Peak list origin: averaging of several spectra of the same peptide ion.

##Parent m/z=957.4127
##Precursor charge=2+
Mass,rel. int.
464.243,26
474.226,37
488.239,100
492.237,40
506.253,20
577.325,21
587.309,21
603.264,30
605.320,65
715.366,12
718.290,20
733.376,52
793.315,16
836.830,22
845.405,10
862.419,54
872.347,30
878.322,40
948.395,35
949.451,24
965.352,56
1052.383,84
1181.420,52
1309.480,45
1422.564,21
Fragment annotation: 464.243 a5; 474.226 b5-H2O; 488.239 y4; 492.237 b5; 577.325 a6; 587.309 b6-H2O; 603.264 y5; 605.320 b6; 715.366 b7-H2O; 718.290 y6; 733.376 b7; 793.315 y13 2+; 836.830 y14 2+; 862.419 b8; 872.347 y15 2+; 878.322 y7; 948.395 prec-H2O 2+; 949.451 b9; 965.352 y8; 1052.383 y9; 1181.420 y10; 1309.480 y11; 1422.564 y12
Candidate peptides:
#1 VAASYLQESSC[Carbamidomethyl]DDPDTR, probability 0.99
Elemental formula: C77H120N22O33S | Calculated mass: 1912.8109 Da | Residues whose order the peaks leave open: V1-A2, P14-R17

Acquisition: The sample comes from Zea mays. MS2 fragmentation method: CID.